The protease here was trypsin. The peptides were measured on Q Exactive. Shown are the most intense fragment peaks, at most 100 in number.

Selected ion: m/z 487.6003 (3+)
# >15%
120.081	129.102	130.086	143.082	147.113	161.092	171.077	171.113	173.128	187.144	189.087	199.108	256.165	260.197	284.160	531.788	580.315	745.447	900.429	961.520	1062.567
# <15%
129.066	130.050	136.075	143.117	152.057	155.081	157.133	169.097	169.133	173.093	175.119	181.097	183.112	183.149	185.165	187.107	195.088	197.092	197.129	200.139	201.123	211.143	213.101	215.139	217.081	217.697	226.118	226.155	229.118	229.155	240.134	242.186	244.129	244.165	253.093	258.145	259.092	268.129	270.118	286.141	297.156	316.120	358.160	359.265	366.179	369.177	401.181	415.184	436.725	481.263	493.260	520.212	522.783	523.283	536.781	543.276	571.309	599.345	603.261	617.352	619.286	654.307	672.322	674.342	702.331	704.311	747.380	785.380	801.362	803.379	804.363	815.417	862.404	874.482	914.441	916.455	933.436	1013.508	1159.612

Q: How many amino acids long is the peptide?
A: Number of residues: 13.

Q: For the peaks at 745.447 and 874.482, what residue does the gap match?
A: Spacing 129.035 -> glutamate (E), residue mass 129.043.

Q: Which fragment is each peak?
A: y1 = 147.113 | y2 = 260.197 | y3 = 359.265 | y5 = 617.352 | y6 = 745.447 | y7 = 874.482 | y8 = 961.520 | y8(2+) = 481.263 | y9 = 1062.567 | y9(2+) = 531.788 | y10 = 1159.612 | y10(2+) = 580.315 | b2 = 189.087 | y1-H2O = 129.102 | y1-NH3 = 130.086 | y2-H2O = 242.186 | y5-H2O = 599.345 | y9-H2O(2+) = 522.783 | y10-H2O(2+) = 571.309 | b2-H2O = 171.077 | b3-H2O = 284.160 | a2 = 161.092 | int. PTS-H2O = 268.129 | int. PTS = 286.141 | int. EEV = 358.160 | int. PTSE = 415.184 | int. PTSEK = 543.276 | int. PTSEKE = 672.322 | y9-H2O(2+)+i = 523.283

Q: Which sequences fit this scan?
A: STLPTSEKEEVIK (near certain, 99%)